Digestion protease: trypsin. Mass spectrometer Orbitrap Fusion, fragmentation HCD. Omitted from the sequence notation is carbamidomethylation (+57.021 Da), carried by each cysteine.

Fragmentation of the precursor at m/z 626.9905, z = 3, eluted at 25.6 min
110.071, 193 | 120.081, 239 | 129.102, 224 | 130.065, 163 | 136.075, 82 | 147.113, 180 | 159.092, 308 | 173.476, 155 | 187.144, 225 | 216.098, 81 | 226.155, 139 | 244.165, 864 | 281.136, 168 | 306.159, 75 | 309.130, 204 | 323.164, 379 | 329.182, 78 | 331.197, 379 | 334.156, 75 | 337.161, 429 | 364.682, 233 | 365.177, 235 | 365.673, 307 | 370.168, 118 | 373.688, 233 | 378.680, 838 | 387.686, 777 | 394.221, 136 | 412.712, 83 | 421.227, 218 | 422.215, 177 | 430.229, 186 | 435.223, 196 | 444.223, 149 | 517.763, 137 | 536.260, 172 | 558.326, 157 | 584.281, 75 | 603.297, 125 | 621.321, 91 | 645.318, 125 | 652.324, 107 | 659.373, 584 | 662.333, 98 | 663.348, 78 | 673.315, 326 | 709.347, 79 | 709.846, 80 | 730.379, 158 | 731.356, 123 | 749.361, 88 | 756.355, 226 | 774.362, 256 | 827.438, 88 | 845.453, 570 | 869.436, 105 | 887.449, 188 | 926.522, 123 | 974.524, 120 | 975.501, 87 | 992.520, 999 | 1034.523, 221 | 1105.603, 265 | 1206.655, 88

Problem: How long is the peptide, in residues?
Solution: It has 17 residues.

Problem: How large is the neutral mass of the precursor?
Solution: 1877.950 Da, from (m/z − 1.00728) × 3.

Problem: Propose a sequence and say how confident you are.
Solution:
* GGGHINHTIFWTNLSPK (0.99)

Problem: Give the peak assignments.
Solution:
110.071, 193 [immonium H] | 120.081, 239 [immonium F] | 129.102, 224 [y1-H2O] | 130.065, 163 [n/a] | 136.075, 82 [n/a] | 147.113, 180 [y1] | 159.092, 308 [immonium W] | 173.476, 155 [n/a] | 187.144, 225 [n/a] | 216.098, 81 [internal TN] | 226.155, 139 [y2-H2O] | 244.165, 864 [y2] | 281.136, 168 [a4] | 306.159, 75 [internal FW-CO] | 309.130, 204 [b4] | 323.164, 379 [n/a] | 329.182, 78 [internal TNL] | 331.197, 379 [y3] | 334.156, 75 [internal FW] | 337.161, 429 [b7^2] | 364.682, 233 [n/a] | 365.177, 235 [n/a] | 365.673, 307 [n/a] | 370.168, 118 [n/a] | 373.688, 233 [n/a] | 378.680, 838 [b8-H2O^2] | 387.686, 777 [b8^2] | 394.221, 136 [a5] | 412.712, 83 [n/a] | 421.227, 218 [n/a] | 422.215, 177 [b5] | 430.229, 186 [n/a] | 435.223, 196 [b9-H2O^2] | 444.223, 149 [b9^2] | 517.763, 137 [b10^2] | 536.260, 172 [b6] | 558.326, 157 [y5] | 584.281, 75 [n/a] | 603.297, 125 [n/a] | 621.321, 91 [parent-NH3^3] | 645.318, 125 [a7] | 652.324, 107 [b12-H2O^2] | 659.373, 584 [y6] | 662.333, 98 [n/a] | 663.348, 78 [y11-H2O^2] | 673.315, 326 [b7] | 709.347, 79 [b13-H2O^2] | 709.846, 80 [b13-H2O^2 isotope] | 730.379, 158 [n/a] | 731.356, 123 [n/a] | 749.361, 88 [n/a] | 756.355, 226 [b8-H2O] | 774.362, 256 [b8] | 827.438, 88 [y7-H2O] | 845.453, 570 [y7] | 869.436, 105 [b9-H2O] | 887.449, 188 [b9] | 926.522, 123 [n/a] | 974.524, 120 [n/a] | 975.501, 87 [y8-NH3] | 992.520, 999 [y8] | 1034.523, 221 [b10] | 1105.603, 265 [y9] | 1206.655, 88 [y10]

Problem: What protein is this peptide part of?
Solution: Superoxide dismutase [Mn], mitochondrial (Sod2, P09671), residues 92 to 108.